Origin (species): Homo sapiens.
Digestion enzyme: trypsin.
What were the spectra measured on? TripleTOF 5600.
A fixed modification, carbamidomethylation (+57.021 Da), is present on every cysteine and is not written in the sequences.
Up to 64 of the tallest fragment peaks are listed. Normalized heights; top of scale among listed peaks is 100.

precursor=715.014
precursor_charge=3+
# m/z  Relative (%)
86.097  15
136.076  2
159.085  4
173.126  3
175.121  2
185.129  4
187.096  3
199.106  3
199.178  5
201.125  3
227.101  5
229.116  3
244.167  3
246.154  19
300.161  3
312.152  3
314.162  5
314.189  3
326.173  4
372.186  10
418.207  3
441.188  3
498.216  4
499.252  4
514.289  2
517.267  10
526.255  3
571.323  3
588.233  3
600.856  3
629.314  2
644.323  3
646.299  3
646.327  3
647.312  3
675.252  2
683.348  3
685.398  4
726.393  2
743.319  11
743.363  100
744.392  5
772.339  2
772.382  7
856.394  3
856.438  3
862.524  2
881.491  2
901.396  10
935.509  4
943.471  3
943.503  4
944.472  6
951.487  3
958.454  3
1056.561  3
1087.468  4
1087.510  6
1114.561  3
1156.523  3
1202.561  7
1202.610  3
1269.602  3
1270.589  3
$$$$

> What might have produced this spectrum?
LAEVTEEEWLSIPEVGDAR (firm, 99%)

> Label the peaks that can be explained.
86.10  imm. L/I
175.12  y1
185.13  b2
199.11  int. PE-CO
201.13  int. VT
227.10  int. PE
229.12  int. EV
246.15  y2
326.17  int. PEV
372.19  y7^2
418.21  y4
498.22  int. PEVGD
514.29  b5
517.27  y5
646.33  y6
743.36  y7
772.38  b7
856.44  y8
943.47  y9
1056.56  y10
1087.51  b9
1269.60  b11-H2O

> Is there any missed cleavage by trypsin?
No, none.

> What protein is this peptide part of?
Pre-mRNA-processing factor 6 (PRPF6, O94906), residues 149 to 167.